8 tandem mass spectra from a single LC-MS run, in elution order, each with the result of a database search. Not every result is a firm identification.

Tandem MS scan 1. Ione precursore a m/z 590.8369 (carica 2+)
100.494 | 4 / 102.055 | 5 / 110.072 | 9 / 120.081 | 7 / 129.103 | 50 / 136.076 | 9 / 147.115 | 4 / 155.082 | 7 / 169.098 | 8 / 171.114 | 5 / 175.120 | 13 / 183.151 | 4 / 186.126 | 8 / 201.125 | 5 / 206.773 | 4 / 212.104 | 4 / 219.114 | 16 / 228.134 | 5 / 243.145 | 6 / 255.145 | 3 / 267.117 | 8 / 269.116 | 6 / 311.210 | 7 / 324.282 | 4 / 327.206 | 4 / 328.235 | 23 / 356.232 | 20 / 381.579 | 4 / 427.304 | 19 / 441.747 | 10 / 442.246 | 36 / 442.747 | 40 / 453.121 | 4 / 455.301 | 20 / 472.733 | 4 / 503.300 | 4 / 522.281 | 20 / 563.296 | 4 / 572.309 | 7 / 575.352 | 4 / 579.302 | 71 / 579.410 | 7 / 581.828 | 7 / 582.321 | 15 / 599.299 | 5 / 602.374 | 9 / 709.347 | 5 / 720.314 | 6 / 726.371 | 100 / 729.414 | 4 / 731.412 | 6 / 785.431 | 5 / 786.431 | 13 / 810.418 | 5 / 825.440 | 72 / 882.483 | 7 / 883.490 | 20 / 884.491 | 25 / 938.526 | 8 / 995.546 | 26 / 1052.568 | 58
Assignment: KGGIVFGPH[+15.9949]PR
Reliability: 50%
Other contenders: KGGIVFGP[+15.9949]HPR [20%]
The peaks do not settle the modification site.
Peak labels for the leading candidate: 110.072 (imm. H), 120.081 (imm. F), 155.082 (internal-GP), 169.098 (b2-NH3+), 171.114 (internal-GI), 175.120 (y1+), 186.126 (b2+), 228.134 (internal-GGI), 243.145 (b3+), 255.145 (y2-NH3+), 327.206 (internal-GGIV), 328.235 (a4+), 356.232 (b4+), 427.304 (a5+), 455.301 (b5+), 522.281 (y4+), 579.302 (y5+), 581.828 (precursor-H2O++), 582.321 (precursor-NH3++), 602.374 (b6+), 709.347 (y6-NH3+), 726.371 (y6+), 825.440 (y7+), 938.526 (y8+), 995.546 (y9+), 1052.568 (y10+)

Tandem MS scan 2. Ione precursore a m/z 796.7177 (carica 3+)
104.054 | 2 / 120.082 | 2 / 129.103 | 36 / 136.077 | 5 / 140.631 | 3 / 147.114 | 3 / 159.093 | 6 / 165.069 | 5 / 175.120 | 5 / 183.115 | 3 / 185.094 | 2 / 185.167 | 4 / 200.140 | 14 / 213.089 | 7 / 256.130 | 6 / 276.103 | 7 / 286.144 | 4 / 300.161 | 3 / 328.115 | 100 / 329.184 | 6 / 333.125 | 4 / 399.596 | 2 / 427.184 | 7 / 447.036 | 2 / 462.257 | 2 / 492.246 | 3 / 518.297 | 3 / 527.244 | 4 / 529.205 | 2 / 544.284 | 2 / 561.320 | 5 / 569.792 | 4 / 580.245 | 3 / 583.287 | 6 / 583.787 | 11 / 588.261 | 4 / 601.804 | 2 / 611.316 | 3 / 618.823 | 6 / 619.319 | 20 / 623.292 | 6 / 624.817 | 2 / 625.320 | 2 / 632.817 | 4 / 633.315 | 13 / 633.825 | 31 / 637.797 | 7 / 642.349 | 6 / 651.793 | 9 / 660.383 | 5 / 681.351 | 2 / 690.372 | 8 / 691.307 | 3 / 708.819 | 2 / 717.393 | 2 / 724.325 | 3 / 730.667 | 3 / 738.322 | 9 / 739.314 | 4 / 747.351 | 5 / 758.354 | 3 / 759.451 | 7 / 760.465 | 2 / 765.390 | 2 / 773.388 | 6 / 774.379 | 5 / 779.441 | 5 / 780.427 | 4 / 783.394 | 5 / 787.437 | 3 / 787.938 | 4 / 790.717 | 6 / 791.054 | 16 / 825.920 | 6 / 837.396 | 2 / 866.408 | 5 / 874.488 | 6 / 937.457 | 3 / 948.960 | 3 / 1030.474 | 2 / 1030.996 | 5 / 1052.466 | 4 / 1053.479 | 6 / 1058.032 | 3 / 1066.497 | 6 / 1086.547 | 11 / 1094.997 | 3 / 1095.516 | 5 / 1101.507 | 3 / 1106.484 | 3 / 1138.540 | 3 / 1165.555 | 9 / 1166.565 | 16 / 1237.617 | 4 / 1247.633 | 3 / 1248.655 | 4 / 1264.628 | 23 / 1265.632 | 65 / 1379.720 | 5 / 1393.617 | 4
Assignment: AKEYMDKGELVPDDVVVGMVR plus a calcium ion in place of two protons (+37.947 Da), site not determined
Reliability: 90%
Peak labels: 104.054 (imm. M), 136.077 (imm. Y), 175.120 (y1+), 183.115 (b2-NH3+), 200.140 (b2+), 329.184 (b3+), 462.257 (y4+), 492.246 (b4+), 544.284 (y5-NH3+), 561.320 (y5+), 583.287 (b10++), 623.292 (b5+), 632.817 (b11++), 660.383 (y6+), 681.351 (b12++), 738.322 (b6+), 759.451 (y7+), 790.717 (precursor-H2O+++), 791.054 (precursor-H2O+++ isotope), 825.920 (y15++), 866.408 (b7+), 874.488 (y8+), 948.960 (y17++), 1030.474 (y18++), 1052.466 (b9+), 1094.997 (y19++), 1106.484 (y10-H2O+), 1165.555 (b10+), 1264.628 (b11+)

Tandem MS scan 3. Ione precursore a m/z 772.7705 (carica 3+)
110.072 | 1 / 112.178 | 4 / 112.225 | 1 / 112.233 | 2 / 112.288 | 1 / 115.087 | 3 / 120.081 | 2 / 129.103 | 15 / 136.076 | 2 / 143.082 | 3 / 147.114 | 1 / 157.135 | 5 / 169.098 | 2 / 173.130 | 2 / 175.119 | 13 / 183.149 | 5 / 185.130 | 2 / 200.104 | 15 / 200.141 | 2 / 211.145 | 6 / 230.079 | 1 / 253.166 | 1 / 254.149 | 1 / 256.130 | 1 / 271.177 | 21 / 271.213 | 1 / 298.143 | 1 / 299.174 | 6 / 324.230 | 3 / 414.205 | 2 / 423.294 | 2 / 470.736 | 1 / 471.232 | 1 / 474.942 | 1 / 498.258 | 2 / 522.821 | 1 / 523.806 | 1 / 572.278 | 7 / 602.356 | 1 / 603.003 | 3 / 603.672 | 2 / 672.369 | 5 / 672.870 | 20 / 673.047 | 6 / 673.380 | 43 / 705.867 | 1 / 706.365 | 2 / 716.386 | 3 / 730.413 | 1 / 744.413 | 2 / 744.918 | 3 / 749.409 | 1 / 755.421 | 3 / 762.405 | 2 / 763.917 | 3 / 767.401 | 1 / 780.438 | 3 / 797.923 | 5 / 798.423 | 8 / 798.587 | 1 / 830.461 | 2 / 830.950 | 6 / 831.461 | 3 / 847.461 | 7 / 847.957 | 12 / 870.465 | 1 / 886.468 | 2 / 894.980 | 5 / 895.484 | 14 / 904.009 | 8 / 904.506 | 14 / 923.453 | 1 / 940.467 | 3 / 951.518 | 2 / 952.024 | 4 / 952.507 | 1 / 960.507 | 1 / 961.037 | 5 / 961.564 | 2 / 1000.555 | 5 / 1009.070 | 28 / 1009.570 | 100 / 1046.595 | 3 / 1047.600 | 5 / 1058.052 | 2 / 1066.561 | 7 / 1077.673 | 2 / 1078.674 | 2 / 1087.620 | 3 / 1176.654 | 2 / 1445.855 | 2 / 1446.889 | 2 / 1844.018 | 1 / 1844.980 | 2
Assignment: AAGVPIIVAINKIDRPDANPDR with an M+1 precursor
Reliability: 98%
Peak labels: 115.087 (a2+), 143.082 (b2+), 175.119 (y1+), 200.104 (b3+), 271.177 (a4+), 299.174 (b4+), 324.230 (internal-PII), 470.736 (y8++), 572.278 (y5+), 705.867 (y12++), 706.365 (y12++ isotope), 762.405 (y13++), 797.923 (y14++), 798.423 (y14++ isotope), 847.461 (y15++), 847.957 (y15++ isotope), 895.484 (y16-NH3++), 904.009 (y16++), 904.506 (y16++ isotope), 923.453 (y8-NH3+), 940.467 (y8+), 952.024 (y17-NH3++), 1000.555 (y18-NH3++), 1009.070 (y18++), 1009.570 (y18++ isotope)

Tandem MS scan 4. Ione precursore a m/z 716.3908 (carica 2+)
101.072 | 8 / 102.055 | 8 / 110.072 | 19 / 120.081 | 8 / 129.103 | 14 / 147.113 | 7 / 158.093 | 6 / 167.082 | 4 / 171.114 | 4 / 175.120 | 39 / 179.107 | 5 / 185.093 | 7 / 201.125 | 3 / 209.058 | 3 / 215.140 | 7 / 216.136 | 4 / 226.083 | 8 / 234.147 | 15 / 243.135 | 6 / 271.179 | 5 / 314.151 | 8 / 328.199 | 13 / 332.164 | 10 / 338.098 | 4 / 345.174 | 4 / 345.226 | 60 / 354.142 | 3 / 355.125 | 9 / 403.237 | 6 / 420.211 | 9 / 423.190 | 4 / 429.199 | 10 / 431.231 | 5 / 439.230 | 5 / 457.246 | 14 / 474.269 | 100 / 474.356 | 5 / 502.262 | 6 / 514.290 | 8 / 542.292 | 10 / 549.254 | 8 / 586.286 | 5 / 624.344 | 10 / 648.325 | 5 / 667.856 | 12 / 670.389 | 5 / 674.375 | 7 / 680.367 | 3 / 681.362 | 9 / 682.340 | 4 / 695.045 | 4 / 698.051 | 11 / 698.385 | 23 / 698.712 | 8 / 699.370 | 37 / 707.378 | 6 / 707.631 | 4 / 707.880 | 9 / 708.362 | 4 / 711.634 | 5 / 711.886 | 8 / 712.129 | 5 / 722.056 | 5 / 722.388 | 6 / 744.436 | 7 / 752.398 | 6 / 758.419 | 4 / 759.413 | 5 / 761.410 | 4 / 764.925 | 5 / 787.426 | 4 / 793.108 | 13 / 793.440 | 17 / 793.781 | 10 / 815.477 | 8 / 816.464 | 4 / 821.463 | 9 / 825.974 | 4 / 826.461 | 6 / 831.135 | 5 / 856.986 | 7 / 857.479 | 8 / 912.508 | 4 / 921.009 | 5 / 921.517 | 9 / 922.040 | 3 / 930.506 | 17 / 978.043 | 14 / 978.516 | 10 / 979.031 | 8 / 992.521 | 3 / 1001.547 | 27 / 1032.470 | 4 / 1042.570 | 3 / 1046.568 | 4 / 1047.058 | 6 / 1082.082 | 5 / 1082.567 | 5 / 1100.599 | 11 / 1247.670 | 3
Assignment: PSFVADAKQEALR
Reliability: 99%
Peak labels: 101.072 (imm. Q), 102.055 (imm. E), 120.081 (imm. F), 158.093 (y1-NH3+), 167.082 (b2-H2O+), 175.120 (y1+), 185.093 (b2+), 271.179 (y2-NH3+), 314.151 (b3-H2O+), 328.199 (internal-AKQ), 332.164 (b3+), 403.237 (a4+), 431.231 (b4+), 457.246 (y8-NH3++), 502.262 (b5+), 542.292 (y10-NH3++), 624.344 (y11++), 667.856 (y12++), 707.378 (precursor-H2O++), 707.880 (precursor-NH3++), 744.436 (y6+), 815.477 (y7+), 930.506 (y8+), 1001.547 (y9+), 1100.599 (y10+), 1247.670 (y11+)

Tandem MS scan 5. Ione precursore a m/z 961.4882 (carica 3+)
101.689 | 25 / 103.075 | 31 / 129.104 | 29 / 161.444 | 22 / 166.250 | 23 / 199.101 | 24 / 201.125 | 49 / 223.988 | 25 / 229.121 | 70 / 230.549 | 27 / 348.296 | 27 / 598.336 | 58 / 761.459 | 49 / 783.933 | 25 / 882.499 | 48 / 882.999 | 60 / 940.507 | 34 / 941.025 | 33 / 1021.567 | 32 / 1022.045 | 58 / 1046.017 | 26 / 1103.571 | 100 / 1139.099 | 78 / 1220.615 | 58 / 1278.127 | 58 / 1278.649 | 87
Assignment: no confident match

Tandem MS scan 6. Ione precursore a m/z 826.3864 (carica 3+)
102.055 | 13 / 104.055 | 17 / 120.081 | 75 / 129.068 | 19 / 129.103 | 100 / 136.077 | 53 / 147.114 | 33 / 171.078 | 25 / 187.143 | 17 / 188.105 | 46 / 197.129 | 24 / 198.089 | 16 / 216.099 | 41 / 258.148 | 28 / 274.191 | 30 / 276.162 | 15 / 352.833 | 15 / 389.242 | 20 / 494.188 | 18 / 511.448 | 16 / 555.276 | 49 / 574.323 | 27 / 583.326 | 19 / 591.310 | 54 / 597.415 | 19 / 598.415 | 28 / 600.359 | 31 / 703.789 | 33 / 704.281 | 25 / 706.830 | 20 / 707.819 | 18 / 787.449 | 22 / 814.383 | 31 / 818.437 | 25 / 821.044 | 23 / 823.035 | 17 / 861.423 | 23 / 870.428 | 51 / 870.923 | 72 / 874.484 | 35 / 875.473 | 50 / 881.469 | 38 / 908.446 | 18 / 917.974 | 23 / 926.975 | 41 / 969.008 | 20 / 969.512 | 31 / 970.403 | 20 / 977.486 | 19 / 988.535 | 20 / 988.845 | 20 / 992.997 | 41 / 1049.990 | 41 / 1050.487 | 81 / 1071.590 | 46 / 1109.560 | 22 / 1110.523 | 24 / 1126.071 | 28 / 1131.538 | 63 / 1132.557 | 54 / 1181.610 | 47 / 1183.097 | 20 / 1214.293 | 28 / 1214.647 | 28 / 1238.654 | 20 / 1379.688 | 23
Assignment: NTYDMIIVDSTDPVGPAEGLFGK with a potassium ion in place of a proton (+37.956 Da) (unlocalised)
Reliability: 40%
Peak labels: 102.055 (imm. E), 104.055 (imm. M), 120.081 (imm. F), 129.103 (y1-H2O+), 136.077 (imm. Y), 147.114 (y1+), 188.105 (a2+), 198.089 (b2-H2O+), 216.099 (b2+), 494.188 (b4+), 706.830 (y14++), 818.437 (y8+), 861.423 (y17-H2O++), 870.428 (y17++), 870.923 (y17++ isotope), 875.473 (y9+), 926.975 (y18++), 1049.990 (y20++), 1050.487 (y20++ isotope), 1071.590 (y11+), 1131.538 (y21++)

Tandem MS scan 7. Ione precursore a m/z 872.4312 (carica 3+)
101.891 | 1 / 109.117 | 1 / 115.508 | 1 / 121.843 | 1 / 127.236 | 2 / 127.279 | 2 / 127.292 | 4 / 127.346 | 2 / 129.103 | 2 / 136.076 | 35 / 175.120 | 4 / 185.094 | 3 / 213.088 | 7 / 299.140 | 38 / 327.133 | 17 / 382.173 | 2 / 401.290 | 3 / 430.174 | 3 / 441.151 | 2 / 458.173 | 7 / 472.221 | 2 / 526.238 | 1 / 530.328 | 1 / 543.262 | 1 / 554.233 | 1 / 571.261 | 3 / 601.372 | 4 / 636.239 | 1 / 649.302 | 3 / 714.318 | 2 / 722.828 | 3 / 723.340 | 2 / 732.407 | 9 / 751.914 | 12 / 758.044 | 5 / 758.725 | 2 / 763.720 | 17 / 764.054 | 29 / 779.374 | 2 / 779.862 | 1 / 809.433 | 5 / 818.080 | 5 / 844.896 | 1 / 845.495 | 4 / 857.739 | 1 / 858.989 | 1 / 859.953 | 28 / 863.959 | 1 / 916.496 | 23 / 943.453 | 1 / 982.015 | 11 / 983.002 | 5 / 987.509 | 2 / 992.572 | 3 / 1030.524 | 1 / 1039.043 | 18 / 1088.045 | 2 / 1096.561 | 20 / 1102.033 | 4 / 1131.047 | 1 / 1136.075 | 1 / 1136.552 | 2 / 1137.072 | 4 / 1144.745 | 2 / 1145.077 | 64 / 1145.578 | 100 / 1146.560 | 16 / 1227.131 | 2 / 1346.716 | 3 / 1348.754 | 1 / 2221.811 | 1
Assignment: no confident match

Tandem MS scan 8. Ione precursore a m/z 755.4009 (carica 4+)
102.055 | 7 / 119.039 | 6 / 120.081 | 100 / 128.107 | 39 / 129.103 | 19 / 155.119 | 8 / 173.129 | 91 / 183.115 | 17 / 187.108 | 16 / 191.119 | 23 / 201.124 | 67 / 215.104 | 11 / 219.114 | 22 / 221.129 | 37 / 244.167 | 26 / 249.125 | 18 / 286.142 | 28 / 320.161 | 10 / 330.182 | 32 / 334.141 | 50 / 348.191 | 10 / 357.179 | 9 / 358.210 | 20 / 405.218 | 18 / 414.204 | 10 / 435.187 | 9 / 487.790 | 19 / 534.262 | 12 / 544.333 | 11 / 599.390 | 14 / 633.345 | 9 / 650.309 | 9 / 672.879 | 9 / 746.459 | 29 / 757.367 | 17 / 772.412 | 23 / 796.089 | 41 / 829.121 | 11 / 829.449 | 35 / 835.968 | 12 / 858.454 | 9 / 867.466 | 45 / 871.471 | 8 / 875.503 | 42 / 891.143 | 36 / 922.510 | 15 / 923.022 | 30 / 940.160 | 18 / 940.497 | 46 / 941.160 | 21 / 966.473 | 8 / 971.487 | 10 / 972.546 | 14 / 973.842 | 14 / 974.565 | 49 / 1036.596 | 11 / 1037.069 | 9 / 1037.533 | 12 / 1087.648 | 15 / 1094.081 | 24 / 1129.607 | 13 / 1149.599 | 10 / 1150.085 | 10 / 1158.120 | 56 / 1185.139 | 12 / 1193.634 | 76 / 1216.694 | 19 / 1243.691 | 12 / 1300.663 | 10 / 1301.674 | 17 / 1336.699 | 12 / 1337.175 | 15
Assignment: not identified

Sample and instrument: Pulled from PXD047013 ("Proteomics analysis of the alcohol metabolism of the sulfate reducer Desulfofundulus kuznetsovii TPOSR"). The sample comes from Desulfofundulus sp. TPOSR. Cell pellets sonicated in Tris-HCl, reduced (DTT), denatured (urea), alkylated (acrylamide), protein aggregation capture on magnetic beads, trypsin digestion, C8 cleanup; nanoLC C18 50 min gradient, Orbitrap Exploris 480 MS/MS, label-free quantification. Proteolysis: trypsin. Mass spectrometer: Orbitrap Exploris 480. Fragmentation method: HCD.